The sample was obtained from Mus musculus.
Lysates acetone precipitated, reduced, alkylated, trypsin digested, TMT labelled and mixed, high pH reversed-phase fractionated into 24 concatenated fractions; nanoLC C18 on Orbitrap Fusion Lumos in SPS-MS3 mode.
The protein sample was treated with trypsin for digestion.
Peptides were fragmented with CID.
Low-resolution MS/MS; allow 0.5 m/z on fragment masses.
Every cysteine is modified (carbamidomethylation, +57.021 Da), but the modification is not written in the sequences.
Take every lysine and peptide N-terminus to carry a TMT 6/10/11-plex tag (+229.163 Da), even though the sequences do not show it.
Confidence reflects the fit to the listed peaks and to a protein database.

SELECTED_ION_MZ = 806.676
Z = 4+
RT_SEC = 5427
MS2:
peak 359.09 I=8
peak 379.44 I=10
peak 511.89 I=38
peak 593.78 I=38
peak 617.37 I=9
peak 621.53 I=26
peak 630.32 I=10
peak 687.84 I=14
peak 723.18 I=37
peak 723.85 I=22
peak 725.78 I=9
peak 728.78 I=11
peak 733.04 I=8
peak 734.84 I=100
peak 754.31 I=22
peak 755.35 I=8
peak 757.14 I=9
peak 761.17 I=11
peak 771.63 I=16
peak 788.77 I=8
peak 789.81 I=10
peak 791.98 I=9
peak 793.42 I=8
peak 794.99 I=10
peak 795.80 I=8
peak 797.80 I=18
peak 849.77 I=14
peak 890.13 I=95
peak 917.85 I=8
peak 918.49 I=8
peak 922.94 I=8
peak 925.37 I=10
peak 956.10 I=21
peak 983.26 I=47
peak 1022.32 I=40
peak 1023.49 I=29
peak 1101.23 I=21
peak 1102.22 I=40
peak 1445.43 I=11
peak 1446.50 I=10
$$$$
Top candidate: WEFFYGSLDAPSSGAKPPEQVLPSR 90%
Modifications: only the fixed ones
Elemental formula: C144[13C]8H225N33[15N]2O42
Calculated monoisotopic mass: 3222.6755 Da
Backbone bonds with an ion: 10 of 24
From protein: PH and SEC7 domain-containing protein 1 (Psd, Q5DTT2)
Order taken from the database: W1-L8, P11-S12, P18-L22, P23-R25
Identified fragments: 359.09 y3, 511.89 y9++, 593.78 y15+++, 617.37 y16+++, 630.32 b8++, 687.84 b9++ or y18-NH3+++, 723.18 b10++, 725.78 y11++, 754.31 y12++, 788.77 y13-H2O++, 797.80 y13++, 849.77 b13-H2O++, 890.13 y15++, 922.94 b15++, 925.37 y8, 983.26 y17++, 1022.32 y9, 1023.49 y9 13C, 1101.23 b16++, 1445.43 b10, 1446.50 b10 13C